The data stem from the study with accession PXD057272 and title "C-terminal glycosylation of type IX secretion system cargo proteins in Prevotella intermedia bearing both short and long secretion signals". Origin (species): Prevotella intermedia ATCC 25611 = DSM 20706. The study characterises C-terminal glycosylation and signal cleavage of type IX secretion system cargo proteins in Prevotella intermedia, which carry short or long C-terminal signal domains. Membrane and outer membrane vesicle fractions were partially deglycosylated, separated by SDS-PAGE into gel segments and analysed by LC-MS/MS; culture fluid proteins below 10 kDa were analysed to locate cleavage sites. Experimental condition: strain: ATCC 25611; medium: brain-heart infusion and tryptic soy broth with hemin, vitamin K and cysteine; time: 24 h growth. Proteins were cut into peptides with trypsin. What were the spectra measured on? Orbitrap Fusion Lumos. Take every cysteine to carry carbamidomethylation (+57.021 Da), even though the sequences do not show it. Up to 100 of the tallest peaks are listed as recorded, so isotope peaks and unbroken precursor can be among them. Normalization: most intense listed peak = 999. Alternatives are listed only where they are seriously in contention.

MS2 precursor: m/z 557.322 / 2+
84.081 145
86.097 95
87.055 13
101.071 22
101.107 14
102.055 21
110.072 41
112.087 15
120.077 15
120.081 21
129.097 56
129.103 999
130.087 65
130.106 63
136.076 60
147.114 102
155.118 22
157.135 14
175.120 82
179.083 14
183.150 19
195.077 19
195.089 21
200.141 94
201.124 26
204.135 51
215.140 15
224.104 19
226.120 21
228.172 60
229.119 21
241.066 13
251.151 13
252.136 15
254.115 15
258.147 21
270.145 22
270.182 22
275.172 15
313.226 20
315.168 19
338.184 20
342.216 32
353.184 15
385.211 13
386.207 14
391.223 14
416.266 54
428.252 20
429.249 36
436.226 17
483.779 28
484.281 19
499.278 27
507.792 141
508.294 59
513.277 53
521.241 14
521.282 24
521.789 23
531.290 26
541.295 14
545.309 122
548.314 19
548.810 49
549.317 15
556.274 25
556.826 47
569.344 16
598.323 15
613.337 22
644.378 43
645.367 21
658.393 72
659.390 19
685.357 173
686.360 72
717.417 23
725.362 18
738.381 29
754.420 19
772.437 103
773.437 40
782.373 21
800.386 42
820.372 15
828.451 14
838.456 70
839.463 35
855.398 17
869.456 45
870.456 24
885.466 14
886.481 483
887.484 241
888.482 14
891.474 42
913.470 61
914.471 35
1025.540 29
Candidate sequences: {"VKNNIELQR": "99%"}
Elemental formula: C47H84N16O15
Bond coverage: 7 of 8
Order not shown by the fragments: L7-Q8
Peak annotations: Imm-K-NH3 at 84.081 | Imm-L/I at 86.097 | Imm-N at 87.055 | Imm-Q at 101.071 | Imm-K at 101.107 | Imm-E at 102.055 | Imm-R-NH3 at 112.087 | y1 at 175.120 | b2 at 228.172 | b3 at 342.216 | y3 at 416.266 | int. IELQ at 484.281 | y8-NH3++ at 499.278 | y8++ at 507.792 | y8++ isotope at 508.294 | y4 at 545.309 | precursor-NH3++ at 548.810 | precursor-NH3++ isotope at 549.317 | b5 at 569.344 | y5 at 658.393 | y5 isotope at 659.390 | y6-H2O at 754.420 | y6 at 772.437 | y6 isotope at 773.437 | y7-NH3 at 869.456 | y7-NH3 isotope at 870.456 | y7 at 886.481 | y7 isotope at 887.484 | y7 2nd isotope at 888.482